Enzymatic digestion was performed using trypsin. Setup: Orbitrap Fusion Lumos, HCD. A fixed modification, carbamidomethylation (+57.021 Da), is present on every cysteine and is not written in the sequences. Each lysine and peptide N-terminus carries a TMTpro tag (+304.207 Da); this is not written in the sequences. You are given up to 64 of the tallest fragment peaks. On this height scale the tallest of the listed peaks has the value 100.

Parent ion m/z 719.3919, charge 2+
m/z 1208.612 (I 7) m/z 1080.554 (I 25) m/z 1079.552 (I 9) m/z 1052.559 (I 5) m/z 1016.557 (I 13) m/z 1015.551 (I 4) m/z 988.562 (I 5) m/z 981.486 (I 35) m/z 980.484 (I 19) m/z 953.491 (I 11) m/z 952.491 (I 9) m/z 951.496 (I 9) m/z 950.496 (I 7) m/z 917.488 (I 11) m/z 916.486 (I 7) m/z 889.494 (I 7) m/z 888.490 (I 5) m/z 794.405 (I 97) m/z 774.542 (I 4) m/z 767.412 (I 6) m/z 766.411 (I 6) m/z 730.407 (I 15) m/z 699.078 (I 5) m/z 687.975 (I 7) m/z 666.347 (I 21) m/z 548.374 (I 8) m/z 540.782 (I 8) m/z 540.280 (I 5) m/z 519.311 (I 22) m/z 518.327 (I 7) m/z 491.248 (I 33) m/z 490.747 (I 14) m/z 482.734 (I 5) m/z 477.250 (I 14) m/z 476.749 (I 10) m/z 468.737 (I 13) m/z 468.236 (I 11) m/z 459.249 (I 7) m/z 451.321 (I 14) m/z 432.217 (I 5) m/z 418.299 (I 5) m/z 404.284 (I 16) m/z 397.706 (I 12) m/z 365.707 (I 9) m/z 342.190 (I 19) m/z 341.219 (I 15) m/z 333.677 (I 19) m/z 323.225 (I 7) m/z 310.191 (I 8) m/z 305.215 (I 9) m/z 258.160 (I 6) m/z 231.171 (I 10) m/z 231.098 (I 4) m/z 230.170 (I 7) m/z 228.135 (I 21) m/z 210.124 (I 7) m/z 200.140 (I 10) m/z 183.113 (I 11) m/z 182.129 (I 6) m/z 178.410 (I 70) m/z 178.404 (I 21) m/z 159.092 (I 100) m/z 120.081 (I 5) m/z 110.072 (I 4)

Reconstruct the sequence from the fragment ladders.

Taking the precursor at m/z 719.3919 with its charge of 2+, we get a neutral mass of 1436.769 Da.

We read the b series from the N-terminus, starting from a proton (1.007):
b1 404.284: +403.277 = V with the terminal +304.21
b2 519.311: +115.027 = D
b3 666.347: +147.036 = M(+15.99)
b4 794.405: +128.058 = Q
b5 980.484: +186.079 = W
b6 1079.552: +99.068 = V
What remains between the final b ion and the whole peptide (MH+, less water)? 340.21 = an unread stretch

Sequence with mass gaps: VDM(ox)QWV<gap 340.21>.

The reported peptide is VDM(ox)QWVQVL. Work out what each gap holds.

Gap 340.21 -> QVL (340.211)
Peptide mass: 1436.766 Da (calculated).

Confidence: confident
Peak identities:
159.092	imm W
231.171	y2
305.215	intact tag
341.219	y3-H2O
404.284	b1
519.311	b2
666.347	b3
730.407	b4-CH4SO
766.411	a4
794.405	b4
916.486	b5-CH4SO
952.491	a5
953.491	a5 M+1
980.484	b5
1015.551	b6-CH4SO
1079.552	b6